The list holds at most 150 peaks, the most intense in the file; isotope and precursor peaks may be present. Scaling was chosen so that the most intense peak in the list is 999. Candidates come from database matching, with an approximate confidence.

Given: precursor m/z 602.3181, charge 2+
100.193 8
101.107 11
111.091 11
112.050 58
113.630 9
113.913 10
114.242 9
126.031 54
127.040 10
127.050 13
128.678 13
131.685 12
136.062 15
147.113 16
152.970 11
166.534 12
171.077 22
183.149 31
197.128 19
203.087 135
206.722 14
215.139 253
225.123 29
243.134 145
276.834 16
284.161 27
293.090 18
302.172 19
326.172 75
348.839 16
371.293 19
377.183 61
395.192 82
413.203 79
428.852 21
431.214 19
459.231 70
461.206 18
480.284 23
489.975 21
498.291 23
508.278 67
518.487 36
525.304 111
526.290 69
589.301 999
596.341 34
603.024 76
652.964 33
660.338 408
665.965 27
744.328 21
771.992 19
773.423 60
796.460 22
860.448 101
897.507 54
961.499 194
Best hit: EITSLAPPTM[+15.9949]K (almost certain)
Modifications: oxidation on M10
Formula: C52H90N12O18S
Bonds covered: 7 of 10
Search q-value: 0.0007
Observed mass: 1202.622 Da
Stretches of unproven order: E1-I2, T9-M10
Fragment ions: y1 147.113, y3 395.192, y5 589.301, y6 660.338, y7 773.423, y8 860.448, y9 961.499, b2 243.134, b4 431.214, y3-H2O 377.183, y5-CH4SO 525.304, y6-CH4SO 596.341, y8-CH4SO 796.460, y9-CH4SO 897.507, b2-H2O 225.123, b3-H2O 326.172, b4-H2O 413.203, b5-H2O 526.290, a2 215.139, int ITS-H2O 284.161, int ITS 302.172, immonium K 101.107

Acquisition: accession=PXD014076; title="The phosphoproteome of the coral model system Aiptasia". The sample under study is from Exaiptasia diaphana. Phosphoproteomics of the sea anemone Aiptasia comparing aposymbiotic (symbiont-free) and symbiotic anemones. Conditions of this sample: material: whole anemones; extract: TiO2 phosphopeptide enrichment after high pH fractionation. Proteolysis: trypsin. Where isotope peaks gave a fragment's charge, it was converted to its singly charged m/z.